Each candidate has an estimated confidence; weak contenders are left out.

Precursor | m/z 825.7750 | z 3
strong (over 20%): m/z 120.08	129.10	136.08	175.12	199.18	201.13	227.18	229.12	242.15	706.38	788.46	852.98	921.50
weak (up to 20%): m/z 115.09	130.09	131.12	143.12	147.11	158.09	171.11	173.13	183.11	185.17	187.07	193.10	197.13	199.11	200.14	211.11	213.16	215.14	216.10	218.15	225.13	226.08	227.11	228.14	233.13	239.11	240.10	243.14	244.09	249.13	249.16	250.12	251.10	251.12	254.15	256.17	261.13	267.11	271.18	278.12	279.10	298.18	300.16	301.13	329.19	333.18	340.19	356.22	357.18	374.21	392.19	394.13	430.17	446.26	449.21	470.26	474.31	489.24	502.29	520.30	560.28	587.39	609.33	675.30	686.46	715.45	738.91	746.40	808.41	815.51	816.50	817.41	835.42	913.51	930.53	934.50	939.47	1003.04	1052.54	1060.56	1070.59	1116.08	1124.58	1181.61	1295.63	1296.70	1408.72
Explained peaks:
y1 +R	175.12
y4 +SVL	474.31
y5 +I	587.39
y6 +V	686.46
y7 +E	815.51
y8 +D	930.53
y12^2	738.91
y13^2 +V	788.46
y14^2 +E	852.98
y15^2 +H	921.50
y16^2 +Y	1003.04
y18^2 +EN	1124.58
b2 +LL	227.18
b3 +E	356.22
b4 +N	470.26
y1-NH3	158.09
y2-NH3	271.18
y8-NH3	913.51
y18-NH3^2	1116.08
a2	199.18
internal-LEN	357.18
internal-EVY	392.19
internal-YHE	430.17
imm. Y	136.08
y7 M+1	816.50
Candidate sequences: {"LLENYHEVYNLRDEVISVLR with an M+1 precursor": 0.50, "LLEN[Deamidated]YHEVYNLRDEVISVLR": 0.40}
The 1 Da shift has two readings: isotope or deamidation.
Measured neutral mass: 2474.303 Da (M+1 peak)

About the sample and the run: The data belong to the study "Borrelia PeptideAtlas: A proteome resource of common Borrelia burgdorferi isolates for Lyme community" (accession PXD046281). Sample species: Borreliella burgdorferi. Sample details: strain: B31; time: stationary phase; method: Q Exactive.